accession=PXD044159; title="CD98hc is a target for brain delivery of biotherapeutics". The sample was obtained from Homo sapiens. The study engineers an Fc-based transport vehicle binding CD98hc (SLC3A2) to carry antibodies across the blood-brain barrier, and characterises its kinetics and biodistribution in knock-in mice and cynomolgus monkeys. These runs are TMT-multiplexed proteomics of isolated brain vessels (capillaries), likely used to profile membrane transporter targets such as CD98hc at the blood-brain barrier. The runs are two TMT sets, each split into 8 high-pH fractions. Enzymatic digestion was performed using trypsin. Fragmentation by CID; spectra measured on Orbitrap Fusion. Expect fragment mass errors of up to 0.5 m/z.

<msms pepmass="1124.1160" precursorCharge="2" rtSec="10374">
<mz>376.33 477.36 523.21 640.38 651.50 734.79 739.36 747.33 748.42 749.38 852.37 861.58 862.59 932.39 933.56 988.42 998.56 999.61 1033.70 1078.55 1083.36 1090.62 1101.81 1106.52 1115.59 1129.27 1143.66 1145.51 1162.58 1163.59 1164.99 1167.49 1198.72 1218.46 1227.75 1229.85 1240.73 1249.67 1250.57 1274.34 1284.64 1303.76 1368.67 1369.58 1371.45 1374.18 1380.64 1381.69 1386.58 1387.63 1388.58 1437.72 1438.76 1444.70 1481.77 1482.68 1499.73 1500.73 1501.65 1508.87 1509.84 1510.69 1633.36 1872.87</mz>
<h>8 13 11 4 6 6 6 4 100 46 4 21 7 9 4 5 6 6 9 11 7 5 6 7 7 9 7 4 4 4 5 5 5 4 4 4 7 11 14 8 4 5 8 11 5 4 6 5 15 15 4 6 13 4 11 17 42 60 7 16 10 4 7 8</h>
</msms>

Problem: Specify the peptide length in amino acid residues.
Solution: 20 residues long.

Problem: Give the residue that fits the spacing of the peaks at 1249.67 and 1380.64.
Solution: For a gap of 130.97, the match is methionine (M), with residue mass 131.04.

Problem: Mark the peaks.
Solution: 376.33 y1 +K[TMT6plex], 523.21 y2 +F, 651.50 y4 +GA, 748.42 y5 +P, 861.58 y6 +L, 932.39 y7 +A, 1033.70 y8 +T, 1162.58 y9 +E, 1249.67 y10 +S, 1380.64 y11 +M, 1437.72 y12 +G, 1508.87 y13 +A, 640.38 b6, 739.36 b7 +V, 998.56 b10 +AGM, 1386.58 b14, 1499.73 b15 +L, 1145.51 y9-NH3, 1368.67 b14-H2O, 1369.58 b14-NH3, 1481.77 b15-H2O, 1482.68 b15-NH3, 749.38 y5 13C, 862.59 y6 13C, 933.56 y7 13C, 1381.69 y11 13C, 1387.63 b14 13C, 1509.84 y13 13C

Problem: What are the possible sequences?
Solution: IIGLDQVAGMSETALPGAFK[TMT6plex]
Confidence in the match: 99%